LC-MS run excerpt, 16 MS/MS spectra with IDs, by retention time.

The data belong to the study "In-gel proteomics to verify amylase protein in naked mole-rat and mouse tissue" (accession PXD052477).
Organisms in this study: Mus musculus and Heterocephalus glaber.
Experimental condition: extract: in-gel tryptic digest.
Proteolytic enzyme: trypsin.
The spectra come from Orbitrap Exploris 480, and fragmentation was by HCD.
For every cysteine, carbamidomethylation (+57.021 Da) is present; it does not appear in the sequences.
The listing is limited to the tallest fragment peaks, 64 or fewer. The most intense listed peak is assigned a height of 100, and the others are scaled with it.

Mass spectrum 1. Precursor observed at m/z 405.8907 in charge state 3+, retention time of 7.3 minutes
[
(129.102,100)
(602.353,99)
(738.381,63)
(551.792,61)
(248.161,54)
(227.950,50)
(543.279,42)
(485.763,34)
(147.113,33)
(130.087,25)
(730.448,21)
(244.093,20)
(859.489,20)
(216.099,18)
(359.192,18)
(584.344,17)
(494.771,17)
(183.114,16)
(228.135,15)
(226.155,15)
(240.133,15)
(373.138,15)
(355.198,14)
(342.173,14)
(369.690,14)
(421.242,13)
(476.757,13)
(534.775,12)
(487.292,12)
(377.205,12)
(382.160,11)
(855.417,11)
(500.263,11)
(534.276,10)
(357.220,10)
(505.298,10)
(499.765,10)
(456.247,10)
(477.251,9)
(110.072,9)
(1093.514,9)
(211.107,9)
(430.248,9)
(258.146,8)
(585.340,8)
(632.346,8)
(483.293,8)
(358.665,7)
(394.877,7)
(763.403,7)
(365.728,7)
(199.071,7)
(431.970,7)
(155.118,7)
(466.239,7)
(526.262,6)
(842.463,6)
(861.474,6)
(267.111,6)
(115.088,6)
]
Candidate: LNEEKPKETK (prob. 0.99)
Bonds covered: 9 of 9; Order not shown by the fragments: none
Fragment ions:
129.102	y1-H2O
602.353	y5
551.792	y9^2+
248.161	y2
543.279	y9-NH3^2+
485.763	y8-H2O^2+
147.113	y1
130.087	y1-NH3
730.448	y6
244.093	int(NE)
859.489	y7
216.099	int(NE-CO)
359.192	y3-H2O
584.344	y5-H2O
494.771	y8^2+
228.135	b2
226.155	int(KP)
240.133	int(EK-H2O)
373.138	int(NEE)
355.198	int(EKP)
421.242	y7-H2O^2+
487.292	y4-H2O
377.205	y3
505.298	y4
456.247	int(PKET)
211.107	b2-NH3
430.248	y7^2+
258.146	int(EK)
483.293	int(EKPK)
365.728	y6^2+
842.463	y7-NH3

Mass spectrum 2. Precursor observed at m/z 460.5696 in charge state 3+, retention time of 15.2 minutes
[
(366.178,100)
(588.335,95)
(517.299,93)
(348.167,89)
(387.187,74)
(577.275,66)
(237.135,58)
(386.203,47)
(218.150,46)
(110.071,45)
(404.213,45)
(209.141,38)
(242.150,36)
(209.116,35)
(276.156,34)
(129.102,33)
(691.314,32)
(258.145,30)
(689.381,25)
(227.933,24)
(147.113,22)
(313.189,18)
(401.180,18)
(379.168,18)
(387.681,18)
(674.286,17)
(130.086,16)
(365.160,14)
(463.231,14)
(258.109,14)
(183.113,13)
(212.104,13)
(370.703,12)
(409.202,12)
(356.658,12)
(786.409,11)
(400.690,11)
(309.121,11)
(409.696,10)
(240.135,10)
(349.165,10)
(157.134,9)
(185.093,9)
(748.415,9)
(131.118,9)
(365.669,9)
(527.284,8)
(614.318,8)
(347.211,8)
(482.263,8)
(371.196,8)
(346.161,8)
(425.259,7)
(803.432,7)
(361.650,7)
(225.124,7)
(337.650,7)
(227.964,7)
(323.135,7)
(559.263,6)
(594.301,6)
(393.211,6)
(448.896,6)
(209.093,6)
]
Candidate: HVEPNNTAIQEK (prob. 0.99)
Bonds covered: 10 of 11; Order not shown by the fragments: H1-V2
Fragment ions:
366.178	b3
588.335	y5
517.299	y4
348.167	b3-H2O
387.187	y3-NH3
577.275	b5
237.135	b2
386.203	y3-H2O
110.071	imm. H
404.213	y3
209.141	a2
242.150	int(IQ)
276.156	y2
129.102	y1-H2O
691.314	b6
258.145	y2-H2O
689.381	y6
147.113	y1
313.189	int(AIQ)
401.180	int(NNTA)
387.681	b7-H2O^2+
674.286	b6-NH3
130.086	y1-NH3
463.231	b4
258.109	int(QE)
212.104	int(PN)
786.409	y7-NH3
371.196	int(IQE)
346.161	b6^2+
803.432	y7
337.650	b6-NH3^2+
559.263	b5-H2O
393.211	y7-H2O^2+

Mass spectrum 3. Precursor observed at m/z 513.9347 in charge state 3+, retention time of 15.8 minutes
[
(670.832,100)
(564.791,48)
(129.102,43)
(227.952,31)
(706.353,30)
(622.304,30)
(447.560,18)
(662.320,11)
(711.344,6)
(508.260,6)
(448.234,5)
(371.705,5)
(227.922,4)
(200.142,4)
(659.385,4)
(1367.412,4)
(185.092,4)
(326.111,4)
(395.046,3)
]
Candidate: KAPDSGLEQEGRRP (prob. 0.90)
Bonds covered: 5 of 13; Order not shown by the fragments: S5-E8, Q9-P14
Fragment ions:
670.832	y12^2+
564.791	y10^2+
706.353	y13^2+
622.304	y11^2+
447.560	y12^3+
662.320	y12-NH3^2+
508.260	precursor-NH3^3+
371.705	y6^2+
200.142	b2

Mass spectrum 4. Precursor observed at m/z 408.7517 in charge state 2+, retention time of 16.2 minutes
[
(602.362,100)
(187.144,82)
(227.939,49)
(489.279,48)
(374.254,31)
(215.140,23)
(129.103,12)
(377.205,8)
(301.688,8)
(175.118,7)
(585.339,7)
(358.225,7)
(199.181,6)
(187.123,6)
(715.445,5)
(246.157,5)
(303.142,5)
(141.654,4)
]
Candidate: TLIDKAR (prob. 0.99)
Bonds covered: 6 of 6; Order not shown by the fragments: none
Fragment ions:
602.362	y5
187.144	a2
489.279	y4
374.254	y3
215.140	b2
301.688	y5^2+
175.118	y1
585.339	y5-NH3
358.225	y6^2+
715.445	y6
246.157	y2

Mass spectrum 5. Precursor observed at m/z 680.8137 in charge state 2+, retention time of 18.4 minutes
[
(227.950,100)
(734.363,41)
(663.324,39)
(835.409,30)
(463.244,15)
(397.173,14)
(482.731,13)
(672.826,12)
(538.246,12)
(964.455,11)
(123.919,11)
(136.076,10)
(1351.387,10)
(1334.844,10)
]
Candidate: (pyro)-QGVEETAAECRK (prob. 0.90)
Bonds covered: 5 of 11; Order not shown by the fragments: Q1-E4, A8-E9, C10-K12
Fragment ions:
734.363	y6
663.324	y5
835.409	y7
463.244	y3
397.173	b4
482.731	y8^2+
538.246	y9-H2O^2+
964.455	y8

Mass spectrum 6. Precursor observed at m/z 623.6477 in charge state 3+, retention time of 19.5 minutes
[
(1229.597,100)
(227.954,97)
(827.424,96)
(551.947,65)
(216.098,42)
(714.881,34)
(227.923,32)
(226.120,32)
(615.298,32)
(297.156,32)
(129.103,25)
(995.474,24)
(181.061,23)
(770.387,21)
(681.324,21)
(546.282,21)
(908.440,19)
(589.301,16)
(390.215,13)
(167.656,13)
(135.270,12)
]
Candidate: SQPQAKPHSGAVEETFR (prob. 0.90)
Bonds covered: 5 of 16; Order not shown by the fragments: S1-Q2, P3-K6, P7-H8, G10-V12, E13-R17
Fragment ions:
1229.597	y11
827.424	y15^2+
551.947	y15^3+
216.098	b2
226.120	int(QP)
615.298	y11^2+
297.156	int(PQA)
995.474	y9
770.387	y14-NH3^2+
681.324	y5
908.440	y8

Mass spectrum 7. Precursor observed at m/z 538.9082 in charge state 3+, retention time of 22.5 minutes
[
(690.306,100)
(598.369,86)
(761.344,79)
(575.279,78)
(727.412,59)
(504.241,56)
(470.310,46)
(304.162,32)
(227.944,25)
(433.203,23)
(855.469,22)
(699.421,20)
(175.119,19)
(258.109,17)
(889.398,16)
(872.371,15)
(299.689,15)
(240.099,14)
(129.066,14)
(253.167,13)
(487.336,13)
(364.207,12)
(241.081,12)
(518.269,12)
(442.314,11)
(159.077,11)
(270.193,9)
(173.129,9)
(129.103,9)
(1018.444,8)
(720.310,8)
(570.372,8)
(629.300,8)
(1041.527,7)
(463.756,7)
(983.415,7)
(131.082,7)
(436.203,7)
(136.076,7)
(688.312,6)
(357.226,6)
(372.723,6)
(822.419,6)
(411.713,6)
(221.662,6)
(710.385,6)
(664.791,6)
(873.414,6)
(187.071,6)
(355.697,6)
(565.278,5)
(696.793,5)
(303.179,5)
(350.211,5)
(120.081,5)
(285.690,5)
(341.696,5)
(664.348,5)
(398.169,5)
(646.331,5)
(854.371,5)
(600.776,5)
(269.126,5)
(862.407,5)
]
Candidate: ASQEDFDSAVDRM(ox)K (prob. 0.90)
Bonds covered: 5 of 13; Order not shown by the fragments: A1-S2, E4-D7, S8-A9, D11-K14
Fragment ions:
159.077	b2
129.103	y1-H2O
720.310	y12-NH3^2+
131.082	a2
822.419	y7
411.713	y7^2+
664.791	y11^2+
565.278	y4
120.081	imm. F
664.348	y5
398.169	b4-H2O
646.331	y5-H2O
269.126	b3-H2O
Probable co-eluting peptide: IRSLQEQADAAEER, 3+, precursor 539.27. Ions: y1 175.119, b2 270.193, y2 304.162, b3 357.226, y3 433.203, b4 470.310, y4 504.241, y5 575.279, b5 598.369, y6 690.306, b6 727.412, y7 761.344, b7 855.469, y8 889.398, y9 1018.444

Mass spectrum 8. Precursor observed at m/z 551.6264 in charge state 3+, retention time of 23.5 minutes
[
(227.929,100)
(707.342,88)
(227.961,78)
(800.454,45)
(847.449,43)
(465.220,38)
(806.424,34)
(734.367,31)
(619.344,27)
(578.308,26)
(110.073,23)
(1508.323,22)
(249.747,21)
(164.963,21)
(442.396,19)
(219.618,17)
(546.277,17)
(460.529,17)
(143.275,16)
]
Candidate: HQQALEVIDTNKEK (prob. 0.90)
Bonds covered: 6 of 13; Order not shown by the fragments: H1-A4, T10-K14
Fragment ions:
707.342	b6
847.449	y7
465.220	b4
806.424	b7
734.367	y6
619.344	y5
578.308	b5
110.073	imm. H

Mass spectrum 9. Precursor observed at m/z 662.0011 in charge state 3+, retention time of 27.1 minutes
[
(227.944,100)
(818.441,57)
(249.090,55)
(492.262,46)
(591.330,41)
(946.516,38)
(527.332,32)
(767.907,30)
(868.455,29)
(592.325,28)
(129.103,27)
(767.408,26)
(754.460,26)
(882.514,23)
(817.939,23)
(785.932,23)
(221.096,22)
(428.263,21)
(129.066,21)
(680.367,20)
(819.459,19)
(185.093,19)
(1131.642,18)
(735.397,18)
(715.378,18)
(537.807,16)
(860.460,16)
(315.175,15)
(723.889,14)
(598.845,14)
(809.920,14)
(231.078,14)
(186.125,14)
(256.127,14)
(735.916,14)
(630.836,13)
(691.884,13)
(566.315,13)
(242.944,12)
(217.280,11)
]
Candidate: M(ox)TTTSSVEGKQNLVIM(ox)GR (prob. 0.99)
Bonds covered: 12 of 17; Order not shown by the fragments: M1-T2, N12-L13, I15-R18
Fragment ions:
818.441	y7
249.090	b2
492.262	y4
591.330	y5
946.516	y8
527.332	y5-CH4SO
767.907	y14^2+ isotope
868.455	y16^2+
767.408	y14^2+
754.460	y7-CH4SO
882.514	y8-CH4SO
817.939	y15^2+
785.932	y15-CH4SO^2+
221.096	a2
428.263	y4-CH4SO
680.367	y12^2+
185.093	b2-CH4SO
1131.642	y10
715.378	y13-NH3^2+
537.807	y9^2+
315.175	y3-CH4SO
723.889	y13^2+
598.845	y11-CH4SO^2+
231.078	b2-H2O
186.125	int(GK)
630.836	y11^2+
566.315	y10^2+

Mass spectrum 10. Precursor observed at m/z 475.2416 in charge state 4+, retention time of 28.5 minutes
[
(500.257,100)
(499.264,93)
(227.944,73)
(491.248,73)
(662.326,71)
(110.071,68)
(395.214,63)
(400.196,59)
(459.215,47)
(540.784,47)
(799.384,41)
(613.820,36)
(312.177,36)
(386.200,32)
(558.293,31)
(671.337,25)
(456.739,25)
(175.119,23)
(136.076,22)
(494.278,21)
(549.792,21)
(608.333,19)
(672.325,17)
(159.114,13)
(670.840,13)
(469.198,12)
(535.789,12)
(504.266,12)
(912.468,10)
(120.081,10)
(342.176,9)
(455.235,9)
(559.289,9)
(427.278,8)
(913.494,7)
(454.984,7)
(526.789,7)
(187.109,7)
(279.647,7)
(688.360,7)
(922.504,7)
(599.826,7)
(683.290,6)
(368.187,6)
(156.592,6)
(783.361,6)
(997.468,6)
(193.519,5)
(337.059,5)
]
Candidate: NRLDYHISVQNVM(ox)HR (prob. 0.99)
Bonds covered: 11 of 14; Order not shown by the fragments: N1-D4
Fragment ions:
500.257	b8^2+
499.264	b4
491.248	b8-H2O^2+
662.326	b5
110.071	imm. H
395.214	y3-CH4SO
400.196	b6^2+
459.215	y3
540.784	b9-H2O^2+
799.384	b6
613.820	b10^2+
312.177	y2
456.739	b7^2+
175.119	y1
136.076	imm. Y
549.792	b9^2+
672.325	y5
159.114	int(SV-CO)
670.840	b11^2+
912.468	b7
342.176	int(VQN)
187.109	int(SV)
279.647	y4^2+
156.592	y2^2+
783.361	y6-NH3

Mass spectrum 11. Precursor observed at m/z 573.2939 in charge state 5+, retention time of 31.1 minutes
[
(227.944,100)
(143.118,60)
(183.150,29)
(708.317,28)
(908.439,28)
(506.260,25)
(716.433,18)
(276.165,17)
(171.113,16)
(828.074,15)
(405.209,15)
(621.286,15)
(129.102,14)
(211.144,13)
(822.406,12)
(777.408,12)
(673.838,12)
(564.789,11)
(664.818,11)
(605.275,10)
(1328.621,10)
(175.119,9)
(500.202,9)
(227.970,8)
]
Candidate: AVPLNASKQDGPMPKPHSVSLSDTETR (prob. 0.90)
Bonds covered: 11 of 26; Order not shown by the fragments: A1-V2, P3-L4, N5-M13, P14-K15, P16-V19, S20-L21
Fragment ions:
143.118	a2
183.150	int(PL-CO)
708.317	y6
908.439	y8
506.260	y4
276.165	y2
171.113	b2
828.074	y23^3+
405.209	y3
621.286	y5
211.144	int(PL)
777.408	y14^2+
664.818	y12^2+
1328.621	y12
175.119	y1

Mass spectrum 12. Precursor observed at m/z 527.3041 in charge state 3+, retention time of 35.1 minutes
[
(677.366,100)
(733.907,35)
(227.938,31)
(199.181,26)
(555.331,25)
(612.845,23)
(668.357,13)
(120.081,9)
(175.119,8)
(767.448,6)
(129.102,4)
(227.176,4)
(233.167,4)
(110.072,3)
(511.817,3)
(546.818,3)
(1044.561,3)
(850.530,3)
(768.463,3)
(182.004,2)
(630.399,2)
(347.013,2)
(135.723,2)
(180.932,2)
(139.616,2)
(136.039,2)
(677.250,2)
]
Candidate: LIEDSVRHLQTLR (prob. 0.99)
Bonds covered: 8 of 12; Order not shown by the fragments: V6-R7, L9-L12
Fragment ions:
677.366	y11^2+
733.907	y12^2+
199.181	a2
555.331	y9^2+
612.845	y10^2+
668.357	y11-H2O^2+
175.119	y1
767.448	y6
227.176	b2
110.072	imm. H
511.817	y8^2+
546.818	y9-NH3^2+
630.399	y5

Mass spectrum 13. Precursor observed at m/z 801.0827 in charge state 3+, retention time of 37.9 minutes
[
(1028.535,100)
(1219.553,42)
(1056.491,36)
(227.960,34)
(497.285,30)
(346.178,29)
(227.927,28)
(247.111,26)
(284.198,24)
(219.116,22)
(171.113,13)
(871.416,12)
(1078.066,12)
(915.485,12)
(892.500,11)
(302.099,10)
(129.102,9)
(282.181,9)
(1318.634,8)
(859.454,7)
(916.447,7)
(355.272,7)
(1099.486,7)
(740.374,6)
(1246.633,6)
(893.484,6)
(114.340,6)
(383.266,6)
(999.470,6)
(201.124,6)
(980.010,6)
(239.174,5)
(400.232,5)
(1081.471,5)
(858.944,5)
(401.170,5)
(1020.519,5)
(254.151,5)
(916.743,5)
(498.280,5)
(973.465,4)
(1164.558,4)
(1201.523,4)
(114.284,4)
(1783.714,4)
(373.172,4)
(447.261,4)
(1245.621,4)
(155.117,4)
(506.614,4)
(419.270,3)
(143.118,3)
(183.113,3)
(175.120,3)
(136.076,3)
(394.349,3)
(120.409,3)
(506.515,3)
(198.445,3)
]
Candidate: M(ox)VVPELDGARAPQEPPQQGLPR (prob. 0.90)
Bonds covered: 8 of 21; Order not shown by the fragments: M1-V2, D7-E14, P15-Q17, Q18-P21
Fragment ions:
1028.535	y19^2+
346.178	b3
247.111	b2
219.116	a2
1078.066	y20^2+
915.485	y17^2+
892.500	y8
282.181	b3-CH4SO
916.447	b17^2+
980.010	y18^2+
858.944	y16^2+
183.113	b2-CH4SO
175.120	y1
Probable co-eluting peptide: VALVYGQMNEPPGAR, 2+, precursor 801.41. Ions: b2 171.113, b3 284.198, b4 383.266, y4 400.232, y5 497.285, y7 740.374, y9 999.470, y10 1056.491, y11 1219.553

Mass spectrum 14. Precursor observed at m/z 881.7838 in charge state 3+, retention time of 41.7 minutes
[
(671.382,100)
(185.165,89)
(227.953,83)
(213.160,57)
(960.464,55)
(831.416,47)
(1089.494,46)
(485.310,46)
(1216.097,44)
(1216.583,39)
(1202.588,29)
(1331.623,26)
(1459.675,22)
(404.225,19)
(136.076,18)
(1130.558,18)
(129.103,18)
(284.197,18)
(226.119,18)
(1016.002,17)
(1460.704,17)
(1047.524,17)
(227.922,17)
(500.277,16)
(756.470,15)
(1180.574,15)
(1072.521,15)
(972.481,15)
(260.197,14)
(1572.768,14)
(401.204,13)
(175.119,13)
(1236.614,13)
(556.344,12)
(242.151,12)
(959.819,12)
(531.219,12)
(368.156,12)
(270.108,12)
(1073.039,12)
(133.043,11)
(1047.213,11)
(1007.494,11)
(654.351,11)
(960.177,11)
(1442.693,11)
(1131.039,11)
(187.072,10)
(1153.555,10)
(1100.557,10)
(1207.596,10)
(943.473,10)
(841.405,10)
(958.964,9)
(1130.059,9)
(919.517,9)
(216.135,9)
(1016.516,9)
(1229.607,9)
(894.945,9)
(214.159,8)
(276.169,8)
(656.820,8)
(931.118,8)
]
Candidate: VIATDINESKLQELEECPGIQTR (prob. 0.99)
Bonds covered: 18 of 22; Order not shown by the fragments: V1-I2, E8-S9, P18-I20
Fragment ions:
671.382	y6
185.165	a2
213.160	b2
960.464	y8
831.416	y7
1089.494	y9
1216.097	y21^2+
1202.588	y10
1331.623	y11
1459.675	y12
404.225	y3
1130.558	y19^2+ isotope
284.197	b3
1016.002	y17^2+
500.277	b5
1180.574	y20^2+
1072.521	y18^2+
1572.768	y13
401.204	int(IATD)
175.119	y1
242.151	int(LQ)
133.043	imm. C(cam)
1007.494	y17-NH3^2+
654.351	y6-NH3
1207.596	y21-NH3^2+
943.473	b9
958.964	y16^2+
1130.059	y19^2+
216.135	int(SK)
276.169	y2

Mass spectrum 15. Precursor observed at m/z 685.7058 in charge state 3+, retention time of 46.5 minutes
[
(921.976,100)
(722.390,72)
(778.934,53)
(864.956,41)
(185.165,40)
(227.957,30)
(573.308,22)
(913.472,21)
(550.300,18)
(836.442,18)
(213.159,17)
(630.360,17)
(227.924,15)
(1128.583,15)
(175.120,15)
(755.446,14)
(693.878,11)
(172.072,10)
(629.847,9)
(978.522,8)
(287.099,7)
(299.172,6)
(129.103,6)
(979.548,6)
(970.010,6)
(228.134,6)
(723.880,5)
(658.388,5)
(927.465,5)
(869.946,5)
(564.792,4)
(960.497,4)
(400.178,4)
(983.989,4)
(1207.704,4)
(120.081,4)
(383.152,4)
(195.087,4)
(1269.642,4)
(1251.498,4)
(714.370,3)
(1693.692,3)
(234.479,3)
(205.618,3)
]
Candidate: VLNGDLGQLPAGVRDFVER (prob. 0.99)
Bonds covered: 11 of 18; Order not shown by the fragments: P10-D15, F16-E18
Fragment ions:
921.976	y17^2+
722.390	y13^2+
778.934	y14^2+
864.956	y16^2+
185.165	a2
573.308	y10^2+
913.472	y17-NH3^2+
550.300	y4
836.442	y15^2+
213.159	b2
1128.583	y10-NH3
175.120	y1
693.878	y12^2+
172.072	int(NG)
629.847	y11^2+
978.522	y18^2+
287.099	int(NGD)
299.172	int(LGQ)
970.010	y18-NH3^2+
228.134	int(LN)
564.792	y10-NH3^2+
960.497	y8-NH3
120.081	imm. F

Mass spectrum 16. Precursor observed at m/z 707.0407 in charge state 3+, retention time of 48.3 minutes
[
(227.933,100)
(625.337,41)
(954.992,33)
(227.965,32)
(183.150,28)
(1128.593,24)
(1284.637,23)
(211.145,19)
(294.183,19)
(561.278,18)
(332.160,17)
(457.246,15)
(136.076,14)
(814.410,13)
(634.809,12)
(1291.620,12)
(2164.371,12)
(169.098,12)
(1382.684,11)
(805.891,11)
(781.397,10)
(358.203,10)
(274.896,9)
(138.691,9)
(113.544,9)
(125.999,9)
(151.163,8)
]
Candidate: LPPALQAHYGDAFLPAYFK (prob. 0.90)
Bonds covered: 6 of 18; Order not shown by the fragments: L1-P2, P3-L5, Q6-Y9, G10-L14, P15-A16, F18-K19
Fragment ions:
625.337	y5
954.992	y17^2+
183.150	a2
1128.593	y10
211.145	b2
294.183	y2
332.160	int(PAY)
457.246	y3
136.076	imm. Y
814.410	y14^2+
169.098	int(PA)
805.891	y14-NH3^2+